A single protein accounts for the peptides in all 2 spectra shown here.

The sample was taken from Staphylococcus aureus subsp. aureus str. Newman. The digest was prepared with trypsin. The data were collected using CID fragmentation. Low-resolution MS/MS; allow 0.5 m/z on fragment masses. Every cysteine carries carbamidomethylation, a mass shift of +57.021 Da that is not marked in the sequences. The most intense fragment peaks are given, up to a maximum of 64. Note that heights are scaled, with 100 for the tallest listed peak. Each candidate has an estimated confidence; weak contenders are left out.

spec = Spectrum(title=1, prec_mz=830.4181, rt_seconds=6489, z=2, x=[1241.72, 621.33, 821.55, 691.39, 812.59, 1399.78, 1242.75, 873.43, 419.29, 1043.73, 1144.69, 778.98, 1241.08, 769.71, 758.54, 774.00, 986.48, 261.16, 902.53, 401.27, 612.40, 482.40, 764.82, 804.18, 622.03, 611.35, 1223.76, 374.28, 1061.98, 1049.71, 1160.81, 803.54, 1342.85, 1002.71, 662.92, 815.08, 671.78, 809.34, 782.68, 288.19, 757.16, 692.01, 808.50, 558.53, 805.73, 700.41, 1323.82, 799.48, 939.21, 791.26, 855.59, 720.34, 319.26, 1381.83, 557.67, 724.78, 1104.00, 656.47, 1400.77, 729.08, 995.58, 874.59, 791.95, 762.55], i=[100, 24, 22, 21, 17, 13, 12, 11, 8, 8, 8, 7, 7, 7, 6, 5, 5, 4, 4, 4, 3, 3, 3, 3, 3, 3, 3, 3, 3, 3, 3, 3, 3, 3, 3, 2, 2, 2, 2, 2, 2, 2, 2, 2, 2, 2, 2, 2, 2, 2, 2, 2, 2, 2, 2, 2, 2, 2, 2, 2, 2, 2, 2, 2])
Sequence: LFGTPTGLDFEYTAK, 99%
Matched peaks: 1241.72 = y11, 621.33 = y11 2+, 821.55 = p-H2O 2+, 691.39 = y13-H2O 2+, 1399.78 = y13, 1242.75 = y11 isotope, 873.43 = y7, 419.29 = b4, 1043.73 = y9, 1144.69 = y10, 758.54 = y6, 774.00 = y14 2+, 261.16 = b2, 902.53 = b9, 401.27 = b4-H2O, 482.40 = y4, 611.35 = y5, 1223.76 = y11-H2O, 1049.71 = b10, 1160.81 = b11-H2O, 1342.85 = y12, 700.41 = y13 2+, 1323.82 = b12-H2O, 319.26 = y3, 656.47 = b7-H2O, 1400.77 = y13 isotope

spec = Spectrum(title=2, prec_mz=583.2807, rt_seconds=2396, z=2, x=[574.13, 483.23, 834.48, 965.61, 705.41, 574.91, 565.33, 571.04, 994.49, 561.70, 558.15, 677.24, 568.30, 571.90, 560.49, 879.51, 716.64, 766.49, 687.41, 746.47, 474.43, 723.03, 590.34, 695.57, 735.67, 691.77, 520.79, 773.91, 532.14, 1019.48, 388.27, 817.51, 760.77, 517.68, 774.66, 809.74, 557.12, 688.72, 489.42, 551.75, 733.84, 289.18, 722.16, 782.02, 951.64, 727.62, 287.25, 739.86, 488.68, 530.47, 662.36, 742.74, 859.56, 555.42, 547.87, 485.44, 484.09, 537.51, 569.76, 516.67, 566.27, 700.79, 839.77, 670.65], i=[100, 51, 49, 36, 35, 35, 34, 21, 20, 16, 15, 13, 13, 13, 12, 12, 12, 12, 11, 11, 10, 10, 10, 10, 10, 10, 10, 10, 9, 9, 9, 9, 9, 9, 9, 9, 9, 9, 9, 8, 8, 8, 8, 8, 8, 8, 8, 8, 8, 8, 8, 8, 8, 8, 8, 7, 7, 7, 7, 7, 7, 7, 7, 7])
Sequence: SLMEDTTVNR, 99%
Matched peaks: 574.13 = p-H2O 2+, 483.23 = y8 2+, 834.48 = y7, 965.61 = y8, 705.41 = y6, 677.24 = b6, 687.41 = y6-H2O, 590.34 = y5, 388.27 = y3, 489.42 = y4, 289.18 = y2, 859.56 = b8-H2O

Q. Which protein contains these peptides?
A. 2-succinyl-5-enolpyruvyl-6-hydroxy-3-cyclohexene-1-carboxylate synthase (menD, A6QFQ3).

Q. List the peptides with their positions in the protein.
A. SLMEDTTVNR (331-340), LFGTPTGLDFEYTAK (487-501).

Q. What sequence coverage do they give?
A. Coverage 4% (25/557 residues).